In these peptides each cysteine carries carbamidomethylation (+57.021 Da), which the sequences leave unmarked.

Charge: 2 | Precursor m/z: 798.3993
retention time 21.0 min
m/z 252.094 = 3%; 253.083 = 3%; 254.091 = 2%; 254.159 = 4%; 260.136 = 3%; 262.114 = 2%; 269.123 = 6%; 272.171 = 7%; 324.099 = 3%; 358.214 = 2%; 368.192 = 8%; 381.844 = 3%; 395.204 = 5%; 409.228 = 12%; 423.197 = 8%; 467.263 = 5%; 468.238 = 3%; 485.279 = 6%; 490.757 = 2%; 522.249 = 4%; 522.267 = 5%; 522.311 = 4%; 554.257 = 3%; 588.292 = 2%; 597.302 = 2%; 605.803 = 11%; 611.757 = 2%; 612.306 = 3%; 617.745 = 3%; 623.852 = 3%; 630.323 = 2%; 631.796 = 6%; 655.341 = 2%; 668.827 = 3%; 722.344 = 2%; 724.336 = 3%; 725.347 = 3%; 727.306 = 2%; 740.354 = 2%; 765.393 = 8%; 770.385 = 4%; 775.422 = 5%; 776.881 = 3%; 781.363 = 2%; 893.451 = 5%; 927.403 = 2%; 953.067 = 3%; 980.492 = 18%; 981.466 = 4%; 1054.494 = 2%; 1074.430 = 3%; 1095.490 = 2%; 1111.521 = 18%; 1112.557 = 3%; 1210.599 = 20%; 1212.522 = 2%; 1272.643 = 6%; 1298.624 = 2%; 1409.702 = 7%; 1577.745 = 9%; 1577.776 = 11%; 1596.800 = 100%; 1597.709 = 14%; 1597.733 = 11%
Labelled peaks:
ion	m/z
y2 +PR	272.17
y3 +H	409.23
y4 +I	522.31
y6 +NE	765.39
y7 +Q	893.45
y8 +S	980.49
y8 2+	490.76
y9 +M	1111.52
y10 +V	1210.60
y10 2+	605.80
y11 2+ +V	655.34
b5	485.28
y2-H2O	254.16
y10-NH3 2+	597.30
b3-H2O	269.12
b4-H2O	368.19
b5-H2O	467.26
b5-NH3	468.24
Peptide: GQTVVMSQNEIHPR, 0.99
Modifications: none; Theoretical neutral mass: 1594.7886 Da; Bond coverage: 9 of 13; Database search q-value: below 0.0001; Species: Caulobacter vibrioides; Residues whose order the peaks leave open: G1-T3, N9-E10, P13-R14
Probably mixed in: DHAVVEAFNAHAADK (2+, m/z 797.88): b4 423.20, b5 522.27, y6 612.31, b7 722.34, b10 1054.49

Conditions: The sample analysed here came from Caulobacter vibrioides NA1000. Recorded for this sample: strain: NA1000; medium: PYE. The digestion used trypsin. Acquisition instrument: timsTOF Pro.